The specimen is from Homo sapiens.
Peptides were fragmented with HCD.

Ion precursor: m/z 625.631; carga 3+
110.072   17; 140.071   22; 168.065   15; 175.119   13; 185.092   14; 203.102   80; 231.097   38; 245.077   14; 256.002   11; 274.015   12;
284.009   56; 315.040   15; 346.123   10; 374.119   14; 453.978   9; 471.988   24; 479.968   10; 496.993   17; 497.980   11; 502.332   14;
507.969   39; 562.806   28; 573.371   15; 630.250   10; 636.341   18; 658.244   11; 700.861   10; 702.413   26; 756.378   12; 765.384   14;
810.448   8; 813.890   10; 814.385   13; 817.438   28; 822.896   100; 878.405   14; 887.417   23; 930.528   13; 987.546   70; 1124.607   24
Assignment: TEDEEFHGLDEATLLR - very high
PTMs: none | Formula: C80H123N21O31 | Cleavages seen: 13 of 15 | From protein: Vacuolar protein-sorting-associated protein 25 (VPS25, Q9BRG1) | Measured neutral mass: 1873.871 Da
Assigned peaks:
y14++ 822.896
a2+ 203.102
y9+ 987.546
b2+ 231.097
y10++ 562.806
y7+ 817.438
y6+ 702.413
y10+ 1124.607
y15++ 887.417
y11++ 636.341
imm H 110.072
y5+ 573.371
y13++ 765.384
y15-H2O++ 878.405
int(ED) 245.077
int(EDE) 374.119
y4+ 502.332
y1+ 175.119
y8+ 930.528
y14-NH3++ 814.385
y13-H2O++ 756.378
y12++ 700.861
y14-H2O++ 813.890
b3+ 346.123